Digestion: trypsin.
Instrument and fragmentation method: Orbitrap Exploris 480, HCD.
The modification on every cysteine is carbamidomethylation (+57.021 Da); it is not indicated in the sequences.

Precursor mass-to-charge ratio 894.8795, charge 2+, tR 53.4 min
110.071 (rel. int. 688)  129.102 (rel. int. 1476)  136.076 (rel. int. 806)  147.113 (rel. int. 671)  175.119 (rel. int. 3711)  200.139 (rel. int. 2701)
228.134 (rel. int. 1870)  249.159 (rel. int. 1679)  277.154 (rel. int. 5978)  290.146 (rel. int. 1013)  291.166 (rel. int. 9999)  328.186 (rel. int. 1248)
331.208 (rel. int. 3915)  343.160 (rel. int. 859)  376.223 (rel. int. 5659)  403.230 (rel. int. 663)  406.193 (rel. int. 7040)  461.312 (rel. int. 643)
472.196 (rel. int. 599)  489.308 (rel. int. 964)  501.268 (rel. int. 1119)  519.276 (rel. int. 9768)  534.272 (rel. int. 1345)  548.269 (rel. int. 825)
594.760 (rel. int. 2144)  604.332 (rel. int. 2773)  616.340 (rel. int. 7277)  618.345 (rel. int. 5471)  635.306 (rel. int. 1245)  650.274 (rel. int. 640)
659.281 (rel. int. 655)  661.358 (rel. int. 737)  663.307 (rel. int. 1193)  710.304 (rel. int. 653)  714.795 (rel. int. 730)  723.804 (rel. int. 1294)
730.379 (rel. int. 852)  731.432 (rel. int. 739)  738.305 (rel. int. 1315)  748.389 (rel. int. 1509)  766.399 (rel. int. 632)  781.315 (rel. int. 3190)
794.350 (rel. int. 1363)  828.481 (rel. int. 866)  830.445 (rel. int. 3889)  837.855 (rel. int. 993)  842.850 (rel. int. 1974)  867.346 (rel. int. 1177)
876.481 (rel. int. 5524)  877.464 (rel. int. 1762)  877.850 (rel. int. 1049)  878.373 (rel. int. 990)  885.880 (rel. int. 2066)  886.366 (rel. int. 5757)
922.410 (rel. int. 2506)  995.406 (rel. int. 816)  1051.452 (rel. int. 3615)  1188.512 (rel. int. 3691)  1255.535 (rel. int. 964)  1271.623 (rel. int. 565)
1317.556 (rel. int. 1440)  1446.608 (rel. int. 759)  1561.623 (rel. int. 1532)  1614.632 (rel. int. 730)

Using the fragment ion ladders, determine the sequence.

The precursor ion at m/z 894.8795 carries charge 2+, so its neutral mass is 1787.744 Da.

y series, C-terminal residue first, counted from water plus a proton (19.018):
y1 175.119: +156.101 = R
y2 290.146: +115.027 = D
y3 403.230: +113.084 = L/I
y4 534.272: +131.042 = M
y5 663.307: +129.035 = E
y6 794.350: +131.043 = M
y7 922.410: +128.060 = Q
y8 1051.452: +129.042 = E
y9 1188.512: +137.060 = H
y10 1317.556: +129.044 = E
y11 1446.608: +129.052 = E
y12 1561.623: +115.015 = D
From the final y ion to the whole peptide (MH+): 227.13 = possibly A + R, or L/I + N, or Q + V (order not shown)

For the b series, read from the N-terminus and start from a proton (1.007):
b2 228.134: +227.127 = possibly A + R, or L/I + N, or Q + V (order not shown)
b3 343.160: +115.026 = D
b 738.305: +395.145 = a gap (residues unknown)
b 867.346: +129.041 = E
b 995.406: +128.060 = Q
b 1614.632: +619.226 = a gap (residues unknown)
The gap from the last b ion to the whole peptide (MH+, less water) is 156.11, which corresponds to R

What the steps support is <227.127>DEEHEQMEMLDR; they leave the rest open. Read L as L or I.

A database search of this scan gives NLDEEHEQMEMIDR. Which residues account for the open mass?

- NL: calculated 227.127, observed 227.127
Peptide mass: 1787.745 Da (calculated).

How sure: 99%
Labelled peaks:
110.07: immonium H
175.12: y1
200.14: a2
228.13: b2
290.15: y2
343.16: b3
403.23: y3
534.27: y4
594.76: y9(2+)
650.27: y10-H2O(2+)
659.28: y10(2+)
663.31: y5
710.30: a6
714.80: y11-H2O(2+)
723.80: y11(2+)
738.31: b6
781.32: y12(2+)
794.35: y6
837.86: y13(2+)
867.35: b7
885.88: precursor-H2O(2+)
886.37: precursor-NH3(2+)
922.41: y7
995.41: b8
1051.45: y8
1188.51: y9
1317.56: y10
1446.61: y11
1561.62: y12
1614.63: b13